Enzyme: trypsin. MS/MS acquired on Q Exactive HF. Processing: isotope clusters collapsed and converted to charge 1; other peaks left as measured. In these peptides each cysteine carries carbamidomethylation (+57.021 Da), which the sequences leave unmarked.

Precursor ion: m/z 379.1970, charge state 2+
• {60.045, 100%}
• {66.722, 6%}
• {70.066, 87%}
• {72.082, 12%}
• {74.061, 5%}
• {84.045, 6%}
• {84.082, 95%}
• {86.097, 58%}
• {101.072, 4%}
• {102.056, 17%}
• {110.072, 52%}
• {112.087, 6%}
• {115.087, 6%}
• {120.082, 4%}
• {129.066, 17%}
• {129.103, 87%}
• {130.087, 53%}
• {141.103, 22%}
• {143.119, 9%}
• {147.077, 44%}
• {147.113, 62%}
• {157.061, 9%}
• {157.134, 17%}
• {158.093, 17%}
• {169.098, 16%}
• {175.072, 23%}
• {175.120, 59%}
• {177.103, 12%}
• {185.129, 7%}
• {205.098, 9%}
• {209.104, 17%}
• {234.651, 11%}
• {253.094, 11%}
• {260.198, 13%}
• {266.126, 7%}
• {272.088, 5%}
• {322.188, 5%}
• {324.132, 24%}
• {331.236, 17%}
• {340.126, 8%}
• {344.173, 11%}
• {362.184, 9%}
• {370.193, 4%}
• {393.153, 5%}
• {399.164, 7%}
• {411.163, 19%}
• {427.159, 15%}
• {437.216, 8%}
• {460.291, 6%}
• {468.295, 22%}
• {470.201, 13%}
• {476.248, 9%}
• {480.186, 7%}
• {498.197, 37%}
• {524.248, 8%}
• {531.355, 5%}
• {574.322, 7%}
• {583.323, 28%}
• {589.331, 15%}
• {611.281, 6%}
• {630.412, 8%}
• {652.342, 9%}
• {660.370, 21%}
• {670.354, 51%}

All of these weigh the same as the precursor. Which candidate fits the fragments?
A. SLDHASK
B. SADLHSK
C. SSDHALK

C

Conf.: 0.99
Peak assignments: 60.045 a1 | 84.082 Imm-K-NH3 | 129.103 y1-H2O | 147.113 y1 | 86.097 Imm-L/I | 130.087 y1-NH3 | 110.072 Imm-H | 670.354 y6 | 147.077 a2 | 498.197 b5 | 583.323 y5 | 324.132 internal-DHA | 175.072 b2 | 468.295 y4 | 411.163 internal-SDHA | 157.134 internal-AL-CO | 331.236 y3 | 209.104 internal-HA | 427.159 b4 | 260.198 y2 | 470.201 a5 | 253.094 internal-DH | 234.651 y4++ | 157.061 b2-H2O | 652.342 y6-H2O | 340.126 internal-SDH | 437.216 internal-DHAL | 480.186 b5-H2O | 185.129 internal-AL | 399.164 a4 | 611.281 b6 | 322.188 internal-HAL | 272.088 b3-H2O | 370.193 prec-H2O++